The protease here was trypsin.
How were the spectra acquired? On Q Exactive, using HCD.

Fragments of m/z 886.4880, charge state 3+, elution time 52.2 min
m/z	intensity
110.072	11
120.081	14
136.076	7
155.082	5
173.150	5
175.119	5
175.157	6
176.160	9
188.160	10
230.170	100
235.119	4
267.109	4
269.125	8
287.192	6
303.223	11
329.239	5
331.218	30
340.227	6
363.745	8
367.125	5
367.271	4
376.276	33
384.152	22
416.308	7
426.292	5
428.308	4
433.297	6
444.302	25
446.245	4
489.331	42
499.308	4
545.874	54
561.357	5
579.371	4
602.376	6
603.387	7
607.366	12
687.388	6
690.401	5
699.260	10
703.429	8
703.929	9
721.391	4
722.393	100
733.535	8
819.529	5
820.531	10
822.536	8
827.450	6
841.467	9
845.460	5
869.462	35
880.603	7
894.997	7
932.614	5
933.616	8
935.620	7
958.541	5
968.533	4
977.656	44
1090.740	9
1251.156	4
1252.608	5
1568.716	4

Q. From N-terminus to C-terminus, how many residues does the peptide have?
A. It contains 17 residues.

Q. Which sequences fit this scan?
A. (tmt)-TLYDFPGNDAEDLPFK(tmt)K(tmt)
Estimated confidence: 99%

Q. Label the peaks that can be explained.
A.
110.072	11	?
120.081	14	immonium F
136.076	7	immonium Y
155.082	5	internal-PG
173.150	5	?
175.119	5	?
175.157	6	?
176.160	9	?
188.160	10	?
230.170	100	whole tag
235.119	4	?
267.109	4	?
269.125	8	internal-PGN
287.192	6	?
303.223	11	a1
329.239	5	?
331.218	30	b1
340.227	6	?
363.745	8	?
367.125	5	?
367.271	4	y2^2+
376.276	33	y1
384.152	22	internal-PGND
416.308	7	a2
426.292	5	b2-H2O
428.308	4	?
433.297	6	?
444.302	25	b2
446.245	4	?
489.331	42	y4^2+
499.308	4	?
545.874	54	y5^2+
561.357	5	?
579.371	4	a3
602.376	6	?
603.387	7	y6^2+
607.366	12	b3
687.388	6	?
690.401	5	?
699.260	10	?
703.429	8	y8^2+
703.929	9	y8^2+ M+1
721.391	4	?
722.393	100	b4
733.535	8	y2
819.529	5	?
820.531	10	?
822.536	8	?
827.450	6	?
841.467	9	a5
845.460	5	?
869.462	35	b5
880.603	7	y3
894.997	7	y12^2+
932.614	5	?
933.616	8	?
935.620	7	?
958.541	5	?
968.533	4	y13^2+
977.656	44	y4
1090.740	9	y5
1251.156	4	?
1252.608	5	b9
1568.716	4	?